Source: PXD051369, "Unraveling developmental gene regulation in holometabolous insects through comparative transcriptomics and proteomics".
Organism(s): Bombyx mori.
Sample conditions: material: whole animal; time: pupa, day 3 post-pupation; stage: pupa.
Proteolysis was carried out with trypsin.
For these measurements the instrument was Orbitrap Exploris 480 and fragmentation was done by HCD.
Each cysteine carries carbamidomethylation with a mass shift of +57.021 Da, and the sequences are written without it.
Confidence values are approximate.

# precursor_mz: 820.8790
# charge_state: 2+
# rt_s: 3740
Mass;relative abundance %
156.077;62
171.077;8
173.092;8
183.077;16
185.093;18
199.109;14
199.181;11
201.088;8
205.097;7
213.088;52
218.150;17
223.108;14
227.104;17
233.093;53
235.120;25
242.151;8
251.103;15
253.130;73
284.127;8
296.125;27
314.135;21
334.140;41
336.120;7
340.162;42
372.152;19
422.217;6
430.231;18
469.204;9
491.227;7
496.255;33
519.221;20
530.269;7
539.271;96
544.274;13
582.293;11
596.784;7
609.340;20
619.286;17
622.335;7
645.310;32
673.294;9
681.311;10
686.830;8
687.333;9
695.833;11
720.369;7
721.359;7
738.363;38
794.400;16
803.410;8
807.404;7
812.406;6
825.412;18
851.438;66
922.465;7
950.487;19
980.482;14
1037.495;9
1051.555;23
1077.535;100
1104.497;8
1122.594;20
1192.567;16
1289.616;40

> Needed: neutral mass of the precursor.
1639.743 Da, where the mass equals 2 times (m/z − 1.00728).

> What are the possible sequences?
YSTPDPEGGQLGVSPH - firm

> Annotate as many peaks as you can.
156.077 (y1+); 253.130 (y2+); 340.162 (y3+); 496.255 (y5+); 609.340 (y6+); 851.438 (y9+); 980.482 (y10+); 1077.535 (y11+); 539.271 (y11++); 1192.567 (y12+); 596.784 (y12++); 1289.616 (y13+); 645.310 (y13++); 695.833 (y14++); 251.103 (b2+); 235.120 (y2-H2O+); 720.369 (y7-NH3+); 530.269 (y11-H2O++); 686.830 (y14-H2O++); 233.093 (b2-H2O+); 334.140 (b3-H2O+); 223.108 (a2+); 185.093 (int SP); 199.109 (int TP); 213.088 (int PD); 227.104 (int PE); 242.151 (int QL); 284.127 (int PEG); 296.125 (int TPD-H2O); 314.135 (int TPD); 372.152 (int EGGQ); 469.204 (int PEGGQ); 582.293 (int PEGGQL); 687.333 (y14-H2O++ M+1)

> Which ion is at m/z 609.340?
m/z 609.340 = y6+; the last 6 residues (LGVSPH), charge 1+.